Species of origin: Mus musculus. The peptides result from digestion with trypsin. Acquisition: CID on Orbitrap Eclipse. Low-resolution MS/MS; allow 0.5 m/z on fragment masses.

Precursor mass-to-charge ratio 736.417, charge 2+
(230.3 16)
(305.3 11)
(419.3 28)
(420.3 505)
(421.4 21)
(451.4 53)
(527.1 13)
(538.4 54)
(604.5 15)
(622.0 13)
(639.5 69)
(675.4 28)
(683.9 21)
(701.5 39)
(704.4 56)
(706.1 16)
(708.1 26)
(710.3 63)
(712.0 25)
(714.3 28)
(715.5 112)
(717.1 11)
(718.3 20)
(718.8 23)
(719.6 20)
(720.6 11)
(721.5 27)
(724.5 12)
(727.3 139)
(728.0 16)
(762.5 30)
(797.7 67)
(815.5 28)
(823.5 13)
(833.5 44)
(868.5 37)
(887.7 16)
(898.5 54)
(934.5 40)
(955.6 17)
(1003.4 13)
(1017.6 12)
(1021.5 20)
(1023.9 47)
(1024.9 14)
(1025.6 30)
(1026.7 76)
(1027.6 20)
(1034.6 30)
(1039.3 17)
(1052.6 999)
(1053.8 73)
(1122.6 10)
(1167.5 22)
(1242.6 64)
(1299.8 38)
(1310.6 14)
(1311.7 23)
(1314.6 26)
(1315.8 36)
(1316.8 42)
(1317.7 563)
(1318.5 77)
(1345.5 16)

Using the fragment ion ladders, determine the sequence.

Given a precursor m/z of 736.417 and a charge of 2+, the neutral mass equals 1470.819 Da.

Series: y; read from: C-terminus; start: water plus a proton (19.018):
y1 451.4: +432.4 = K(+304.21)
y2 538.4: +87.0 = S
y3 639.5: +101.1 = T
y5 797.7: +158.2 = possibly A + S, or G + T
y6 868.5: +70.8 = A
y8 1052.6: +184.1 = possibly A + L/I, or P + S
Gap from the last y ion to MH+: 419.2 = D with the terminal +304.21

From the N-terminus, the b series, with one proton (1.007) as its origin:
b1 420.3: +419.3 = D with the terminal +304.21
b ion 675.4: +255.1 = possibly R + V
b ion 762.5: +87.1 = S
b ion 833.5: +71.0 = A
b ion 934.5: +101.0 = T
Gap between the last b ion and the whole peptide (MH+, less water): 519.3 = possibly K(+304.21) + S

Putting the steps together: [TMTpro]-D<gap 184.1>ASATSK[TMTpro]. This is not a full sequence.

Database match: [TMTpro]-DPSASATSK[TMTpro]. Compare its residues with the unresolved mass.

184.1 = PS (calculated 184.085)
Whole peptide: calculated 1470.818 Da, measured 1470.819.

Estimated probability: 0.99
Peak labels:
451.4 y1
538.4 y2
639.5 y3
797.7 y5
868.5 y6
1052.6 y8
420.3 b1
675.4 b4
762.5 b5
833.5 b6
934.5 b7
1034.6 y8-H2O
815.5 b6-H2O
727.3 parent-H2O²⁺
421.4 b1 iso1
1053.8 y8 iso1